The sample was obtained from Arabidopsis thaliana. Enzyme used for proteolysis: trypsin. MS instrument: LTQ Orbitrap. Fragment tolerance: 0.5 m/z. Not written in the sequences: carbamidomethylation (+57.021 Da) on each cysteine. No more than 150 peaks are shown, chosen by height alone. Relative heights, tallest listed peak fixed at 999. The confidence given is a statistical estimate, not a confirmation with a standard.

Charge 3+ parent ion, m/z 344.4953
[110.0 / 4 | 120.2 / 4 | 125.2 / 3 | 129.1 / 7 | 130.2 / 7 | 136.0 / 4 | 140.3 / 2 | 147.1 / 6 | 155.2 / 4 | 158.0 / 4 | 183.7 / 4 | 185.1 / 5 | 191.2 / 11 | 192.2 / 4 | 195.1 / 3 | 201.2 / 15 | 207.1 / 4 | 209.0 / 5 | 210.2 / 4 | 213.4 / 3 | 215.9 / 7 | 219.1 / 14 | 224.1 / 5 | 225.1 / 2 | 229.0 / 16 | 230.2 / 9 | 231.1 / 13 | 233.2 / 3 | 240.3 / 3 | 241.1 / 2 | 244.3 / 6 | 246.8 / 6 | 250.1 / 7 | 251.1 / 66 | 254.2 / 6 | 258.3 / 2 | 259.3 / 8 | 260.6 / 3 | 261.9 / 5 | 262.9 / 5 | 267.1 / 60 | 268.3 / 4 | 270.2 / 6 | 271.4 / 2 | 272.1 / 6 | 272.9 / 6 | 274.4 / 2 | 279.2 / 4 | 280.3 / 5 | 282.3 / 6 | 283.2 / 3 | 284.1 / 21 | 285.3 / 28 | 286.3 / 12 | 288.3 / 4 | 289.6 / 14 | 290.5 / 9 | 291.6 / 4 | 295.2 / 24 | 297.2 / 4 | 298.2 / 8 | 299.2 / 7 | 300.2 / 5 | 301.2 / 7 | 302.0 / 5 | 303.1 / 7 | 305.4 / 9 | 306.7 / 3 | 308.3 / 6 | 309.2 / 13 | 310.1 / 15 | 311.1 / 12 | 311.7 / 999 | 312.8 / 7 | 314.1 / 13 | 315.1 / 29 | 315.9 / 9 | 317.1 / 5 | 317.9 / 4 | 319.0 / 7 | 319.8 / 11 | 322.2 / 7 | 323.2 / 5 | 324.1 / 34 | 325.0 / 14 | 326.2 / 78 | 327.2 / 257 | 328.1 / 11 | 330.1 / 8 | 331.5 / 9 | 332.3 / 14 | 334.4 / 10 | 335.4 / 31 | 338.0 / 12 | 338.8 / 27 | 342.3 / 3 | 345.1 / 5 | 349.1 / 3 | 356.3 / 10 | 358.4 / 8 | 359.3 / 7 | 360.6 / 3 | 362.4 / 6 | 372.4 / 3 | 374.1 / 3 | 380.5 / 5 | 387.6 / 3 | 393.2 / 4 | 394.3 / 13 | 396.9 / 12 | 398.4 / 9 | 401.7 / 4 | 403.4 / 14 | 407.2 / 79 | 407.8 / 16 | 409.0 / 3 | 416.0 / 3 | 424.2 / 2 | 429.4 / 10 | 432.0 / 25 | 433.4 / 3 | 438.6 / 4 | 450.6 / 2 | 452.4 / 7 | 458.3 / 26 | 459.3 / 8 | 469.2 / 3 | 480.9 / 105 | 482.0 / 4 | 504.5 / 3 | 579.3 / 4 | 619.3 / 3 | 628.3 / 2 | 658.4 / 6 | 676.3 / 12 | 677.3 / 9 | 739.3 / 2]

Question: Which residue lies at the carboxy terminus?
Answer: Lysine [K].

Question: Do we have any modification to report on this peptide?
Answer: Yes. What should be reported: phosphorylation on S6.

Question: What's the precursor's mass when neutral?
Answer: With 1.00728 as the proton mass, (m/z − 1.00728) × 3 = 1030.464 Da.

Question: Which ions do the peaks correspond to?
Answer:
315.1 → y3 +PAK
407.2 → y7^2+
480.9 → y8^2+ +F
432.0 → y8-98^2+
311.7 → precursor-98^3+

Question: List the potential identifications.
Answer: {"AFHPPS[Phospho]PAK": "99%"}